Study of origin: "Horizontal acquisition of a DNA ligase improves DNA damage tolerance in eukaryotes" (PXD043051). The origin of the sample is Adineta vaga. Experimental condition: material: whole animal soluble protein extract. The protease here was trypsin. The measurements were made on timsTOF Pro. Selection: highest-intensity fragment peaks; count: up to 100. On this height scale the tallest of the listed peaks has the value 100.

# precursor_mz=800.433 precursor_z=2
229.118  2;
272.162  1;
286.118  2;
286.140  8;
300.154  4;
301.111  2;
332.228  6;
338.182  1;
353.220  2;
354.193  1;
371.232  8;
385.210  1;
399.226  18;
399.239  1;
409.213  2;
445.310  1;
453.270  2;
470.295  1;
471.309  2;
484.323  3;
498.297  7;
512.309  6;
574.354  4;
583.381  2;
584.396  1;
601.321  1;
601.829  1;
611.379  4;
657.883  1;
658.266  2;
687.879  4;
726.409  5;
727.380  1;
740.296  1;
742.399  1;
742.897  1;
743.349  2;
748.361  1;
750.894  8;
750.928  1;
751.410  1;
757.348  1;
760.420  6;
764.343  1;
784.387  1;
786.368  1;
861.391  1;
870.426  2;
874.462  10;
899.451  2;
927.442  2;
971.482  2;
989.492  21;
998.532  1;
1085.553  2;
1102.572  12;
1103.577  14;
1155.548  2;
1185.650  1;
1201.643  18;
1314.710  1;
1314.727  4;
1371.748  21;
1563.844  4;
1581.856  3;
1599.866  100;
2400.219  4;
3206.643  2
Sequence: VEGVLVENGEEIKGK (about even) / VEGVVLENGEEIKGK (less likely)
Two adjacent residues could be the other way round.
Observed mass: 1598.851 Da
Matched peaks for the first candidate:
1599.866 → p
1371.748 → y13
399.226 → int(EGVL)
1103.577 → y10 13C
1102.572 → y10
874.462 → y8
750.894 → y14(2+)
371.232 → int(EIK)
286.140 → b3
498.297 → b5
760.420 → y7
332.228 → y3
726.409 → b7
1314.727 → y12
574.354 → y5
1085.553 → y10-NH3
229.118 → b2
1155.548 → b11
353.220 → int(EIK-H2O)
385.210 → b4
445.310 → y4
470.295 → a5
727.380 → b14(2+)